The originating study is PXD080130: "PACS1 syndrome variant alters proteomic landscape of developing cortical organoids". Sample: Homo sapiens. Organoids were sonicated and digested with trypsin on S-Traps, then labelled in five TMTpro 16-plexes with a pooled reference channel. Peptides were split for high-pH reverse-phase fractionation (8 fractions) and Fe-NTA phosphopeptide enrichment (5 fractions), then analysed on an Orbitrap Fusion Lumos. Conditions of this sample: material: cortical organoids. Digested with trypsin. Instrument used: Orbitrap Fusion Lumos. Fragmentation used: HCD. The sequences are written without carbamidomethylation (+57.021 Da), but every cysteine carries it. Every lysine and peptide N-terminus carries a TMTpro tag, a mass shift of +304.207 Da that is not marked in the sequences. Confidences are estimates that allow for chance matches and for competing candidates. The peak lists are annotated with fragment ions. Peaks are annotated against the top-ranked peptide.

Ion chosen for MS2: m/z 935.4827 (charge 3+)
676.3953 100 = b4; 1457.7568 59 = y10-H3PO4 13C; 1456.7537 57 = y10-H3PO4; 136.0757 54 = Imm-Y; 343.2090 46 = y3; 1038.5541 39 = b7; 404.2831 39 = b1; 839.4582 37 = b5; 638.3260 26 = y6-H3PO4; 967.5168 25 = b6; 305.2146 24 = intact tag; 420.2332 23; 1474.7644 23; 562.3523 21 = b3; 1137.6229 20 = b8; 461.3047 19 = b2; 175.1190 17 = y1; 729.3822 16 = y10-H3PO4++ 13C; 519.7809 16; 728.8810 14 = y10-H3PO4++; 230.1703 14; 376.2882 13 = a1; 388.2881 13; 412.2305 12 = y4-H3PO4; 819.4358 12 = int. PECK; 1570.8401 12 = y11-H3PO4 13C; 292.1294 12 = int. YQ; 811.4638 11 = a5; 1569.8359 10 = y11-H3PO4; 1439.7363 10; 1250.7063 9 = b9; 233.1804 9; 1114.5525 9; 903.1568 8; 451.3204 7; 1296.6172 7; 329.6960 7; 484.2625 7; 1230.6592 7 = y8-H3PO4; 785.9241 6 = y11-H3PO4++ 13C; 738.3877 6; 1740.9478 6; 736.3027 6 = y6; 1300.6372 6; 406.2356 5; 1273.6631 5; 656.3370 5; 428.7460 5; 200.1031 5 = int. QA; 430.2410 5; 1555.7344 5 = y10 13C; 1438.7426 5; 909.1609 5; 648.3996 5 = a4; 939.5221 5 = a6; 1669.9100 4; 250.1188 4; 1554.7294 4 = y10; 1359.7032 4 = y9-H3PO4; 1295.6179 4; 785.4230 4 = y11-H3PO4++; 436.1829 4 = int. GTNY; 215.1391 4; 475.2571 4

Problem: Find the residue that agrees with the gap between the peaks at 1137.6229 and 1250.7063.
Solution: It works out to 113.0834, which fits leucine or isoleucine (L/I) (residue mass 113.0841).

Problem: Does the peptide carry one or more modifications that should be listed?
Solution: Yes. To report: phosphorylation on S16.

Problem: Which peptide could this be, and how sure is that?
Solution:
  VGTNYQAVIPECKPES[Phospho]PAR (confidence 99%)

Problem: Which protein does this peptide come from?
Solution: REST corepressor 2 (RCOR2, Q8IZ40), residues 48 to 66.

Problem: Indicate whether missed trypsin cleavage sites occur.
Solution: There are none.

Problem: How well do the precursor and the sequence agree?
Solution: The calculated m/z comes out at 935.4814, for an error of +1.3 ppm.